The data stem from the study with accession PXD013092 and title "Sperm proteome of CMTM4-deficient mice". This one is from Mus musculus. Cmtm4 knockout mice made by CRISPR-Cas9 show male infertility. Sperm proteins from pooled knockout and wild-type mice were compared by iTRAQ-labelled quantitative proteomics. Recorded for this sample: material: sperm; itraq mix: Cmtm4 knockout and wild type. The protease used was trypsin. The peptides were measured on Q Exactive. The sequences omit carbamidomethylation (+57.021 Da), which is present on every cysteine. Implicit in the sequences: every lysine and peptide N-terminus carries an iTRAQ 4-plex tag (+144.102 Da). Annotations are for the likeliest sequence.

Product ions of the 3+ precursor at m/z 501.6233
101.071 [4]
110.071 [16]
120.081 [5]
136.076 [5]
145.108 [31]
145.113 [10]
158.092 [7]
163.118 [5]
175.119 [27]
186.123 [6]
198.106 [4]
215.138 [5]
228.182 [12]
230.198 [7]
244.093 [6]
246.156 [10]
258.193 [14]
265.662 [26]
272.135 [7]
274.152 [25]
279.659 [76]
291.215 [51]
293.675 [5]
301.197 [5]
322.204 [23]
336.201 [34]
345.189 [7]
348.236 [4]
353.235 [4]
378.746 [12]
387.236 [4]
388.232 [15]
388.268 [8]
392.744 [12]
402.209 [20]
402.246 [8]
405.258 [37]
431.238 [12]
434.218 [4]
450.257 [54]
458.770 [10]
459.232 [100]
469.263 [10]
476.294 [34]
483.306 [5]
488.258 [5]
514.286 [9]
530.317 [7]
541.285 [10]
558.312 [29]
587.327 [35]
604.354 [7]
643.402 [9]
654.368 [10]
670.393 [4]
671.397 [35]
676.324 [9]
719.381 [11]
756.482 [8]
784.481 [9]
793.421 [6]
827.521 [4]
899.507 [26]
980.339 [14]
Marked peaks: 101.071 = imm. Q | 145.108 = intact tag | 215.138 = b2 2+ | 244.093 = int DQ | 279.659 = b3 2+ | 291.215 = y1 | 336.201 = b4 2+ | 388.232 = y2-NH3 | 392.744 = b5 2+ | 405.258 = y2 | 450.257 = b6 2+ | 476.294 = y3 | 514.286 = b7 2+ | 530.317 = a3 | 541.285 = b3-NH3 | 558.312 = b3 | 587.327 = y4-NH3 | 604.354 = y4 | 643.402 = a4 | 654.368 = b4-NH3 | 671.397 = b4 | 719.381 = y5 | 756.482 = a5 | 784.481 = b5 | 899.507 = b6
Candidate peptides:
  RQELLDQANK - 99%
Chemical formula: C58[13C]6H111N19[15N]2O20; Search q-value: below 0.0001; From protein: Dynein axonemal heavy chain 2 (Dnah2, P0C6F1); Residues: 3026-3035; Organism: Mus musculus; Measured neutral mass: 1501.848 Da